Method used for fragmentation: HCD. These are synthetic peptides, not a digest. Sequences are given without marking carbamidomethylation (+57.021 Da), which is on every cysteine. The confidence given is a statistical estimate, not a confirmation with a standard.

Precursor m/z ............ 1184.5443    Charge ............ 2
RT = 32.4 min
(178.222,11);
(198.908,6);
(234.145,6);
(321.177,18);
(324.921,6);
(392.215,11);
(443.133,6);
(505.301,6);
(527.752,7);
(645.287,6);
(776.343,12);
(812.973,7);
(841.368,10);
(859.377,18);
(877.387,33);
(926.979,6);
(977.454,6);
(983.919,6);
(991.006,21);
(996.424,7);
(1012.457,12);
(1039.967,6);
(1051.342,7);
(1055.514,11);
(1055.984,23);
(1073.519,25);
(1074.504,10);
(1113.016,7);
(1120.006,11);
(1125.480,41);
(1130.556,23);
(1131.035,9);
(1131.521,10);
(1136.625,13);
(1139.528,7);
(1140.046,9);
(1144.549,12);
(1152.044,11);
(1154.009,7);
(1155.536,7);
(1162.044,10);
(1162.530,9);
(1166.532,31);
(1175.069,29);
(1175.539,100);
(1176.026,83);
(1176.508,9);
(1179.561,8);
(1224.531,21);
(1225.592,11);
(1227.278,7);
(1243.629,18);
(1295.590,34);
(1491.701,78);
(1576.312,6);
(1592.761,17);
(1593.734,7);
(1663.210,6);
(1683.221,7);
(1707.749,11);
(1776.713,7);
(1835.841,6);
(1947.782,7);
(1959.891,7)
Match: GSISSTQDTPVAVEEDCSLASSK, probability 99%
Modifications: only the fixed ones
Chemical formula: C95H158N26O42S
Calculated monoisotopic mass: 2367.0748 Da
Precursor mass error: -0.3 ppm
Cleavages seen: 14 of 22
Assignments:
1175.539,precursor-18(2+)
1176.026,precursor-17(2+)
1491.701,y14
1125.480,y10
1295.590,y12
877.387,b9
1073.519,b11
1055.984,y20(2+)
1224.531,y11
859.377,b9-18
321.177,y3
1243.629,b13
1592.761,y15
776.343,b8
1012.457,y19(2+)
1144.549,b12
392.215,y4
1707.749,y16
1055.514,b11-18
1225.592,b13-18
996.424,y9
1835.841,y17
505.301,y5
234.145,y2